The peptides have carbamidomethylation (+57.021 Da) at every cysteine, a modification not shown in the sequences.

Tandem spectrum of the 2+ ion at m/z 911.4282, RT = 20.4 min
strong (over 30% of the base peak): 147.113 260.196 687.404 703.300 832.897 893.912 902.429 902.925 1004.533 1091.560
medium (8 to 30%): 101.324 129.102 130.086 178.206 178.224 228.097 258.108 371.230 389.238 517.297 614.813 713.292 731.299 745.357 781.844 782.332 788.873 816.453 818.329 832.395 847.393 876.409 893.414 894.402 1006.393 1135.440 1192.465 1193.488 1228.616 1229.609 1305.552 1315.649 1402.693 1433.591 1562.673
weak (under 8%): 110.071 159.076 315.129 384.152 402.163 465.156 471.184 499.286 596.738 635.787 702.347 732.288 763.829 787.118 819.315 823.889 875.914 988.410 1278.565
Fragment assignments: 147.113 = y1, 260.196 = y2, 389.238 = y3, 517.297 = y4, 687.404 = y6, 816.453 = y7, 1004.533 = y9, 1091.560 = y10, 1228.616 = y11, 614.813 = y11^2+, 1315.649 = y12, 1402.693 = y13, 745.357 = y14^2+, 788.873 = y15^2+, 832.395 = y16^2+, 875.914 = y17^2+, 159.076 = b2, 731.299 = b8, 818.329 = b9, 1006.393 = b11, 1135.440 = b12, 1192.465 = b13, 596.738 = b13^2+, 1305.552 = b14, 1433.591 = b15, 1562.673 = b16, 781.844 = b16^2+, 129.102 = y1-18, 130.086 = y1-17, 371.230 = y3-18, 499.286 = y4-18, 823.889 = y16-17^2+, 228.097 = b3-18, 315.129 = b4-18, 402.163 = b5-18, 713.292 = b8-18, 988.410 = b11-18, 703.300 = a8, 902.429 = parent-18^2+, 902.925 = parent-17^2+, 258.108 = internal QE, 110.071 = imm. H, 832.897 = y16^2+ isotope, 1193.488 = b13 isotope, 1229.609 = y11 isotope
Top candidate: ASSSSSSHSSTEGLQELK
Confidence in the match: firm
Not ruled out: -
Molecular formula: C72H120N22O33
Precursor mass error: +1.7 ppm
Bonds covered: 16 of 17
Neutral mass: 1820.842 Da

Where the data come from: Experimental condition: run type: standard; material: synthetic tryptic peptide pool. Instrument used: Orbitrap Fusion ETD. Fragmentation used: HCD. The sample consists of synthetic peptides.